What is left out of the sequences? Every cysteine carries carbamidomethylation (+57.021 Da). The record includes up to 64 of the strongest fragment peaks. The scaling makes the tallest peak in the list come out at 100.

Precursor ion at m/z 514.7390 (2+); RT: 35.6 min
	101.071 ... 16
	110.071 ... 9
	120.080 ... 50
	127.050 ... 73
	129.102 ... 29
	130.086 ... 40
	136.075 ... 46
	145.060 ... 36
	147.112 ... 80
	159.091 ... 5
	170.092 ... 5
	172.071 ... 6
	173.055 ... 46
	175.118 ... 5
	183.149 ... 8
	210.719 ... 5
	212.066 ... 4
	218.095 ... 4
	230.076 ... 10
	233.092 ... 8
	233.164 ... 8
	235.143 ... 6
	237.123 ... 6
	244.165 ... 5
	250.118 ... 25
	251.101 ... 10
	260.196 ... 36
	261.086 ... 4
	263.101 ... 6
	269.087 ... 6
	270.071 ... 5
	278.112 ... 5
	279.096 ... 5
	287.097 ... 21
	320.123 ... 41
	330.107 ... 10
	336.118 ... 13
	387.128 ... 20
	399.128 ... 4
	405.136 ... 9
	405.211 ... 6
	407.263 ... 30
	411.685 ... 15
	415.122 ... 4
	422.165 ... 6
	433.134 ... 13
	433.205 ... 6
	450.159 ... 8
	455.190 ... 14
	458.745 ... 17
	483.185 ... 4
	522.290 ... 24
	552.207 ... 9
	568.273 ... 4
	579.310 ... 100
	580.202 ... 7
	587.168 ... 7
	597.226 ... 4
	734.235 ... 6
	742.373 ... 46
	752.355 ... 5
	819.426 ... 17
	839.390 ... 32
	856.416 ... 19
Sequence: GDNYGDFIK
Confidence: 0.99
Modifications: none
Monoisotopic mass: 1027.4611 Da
Source protein: chitinase (LOC116307000, A0A6P8J0J2)
Observed mass: 1027.463 Da
Order not fixed by the main ion series: G1-D2
Peaks accounted for: 147.112 y1; 260.196 y2; 407.263 y3; 522.290 y4; 579.310 y5; 742.373 y6; 856.416 y7; 173.055 b2; 287.097 b3; 450.159 b4; 129.102 y1-H2O; 130.086 y1-NH3; 839.390 y7-NH3; 269.087 b3-H2O; 270.071 b3-NH3; 433.134 b4-NH3; 145.060 a2; 422.165 a4; 230.076 internal DN; 250.118 internal NY-CO; 263.101 internal DF; 278.112 internal NY; 320.123 internal GDF; 336.118 internal YGD; 433.205 internal GDFI; 483.185 internal YGDF; 120.080 immonium F; 136.075 immonium Y

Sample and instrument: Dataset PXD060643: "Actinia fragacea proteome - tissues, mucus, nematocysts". Sample from Actinia fragacea. The sample: extract: SDT buffer protein extract, trypsin digest. Peptides were produced with trypsin as the protease. What were the spectra measured on? Q Exactive HF.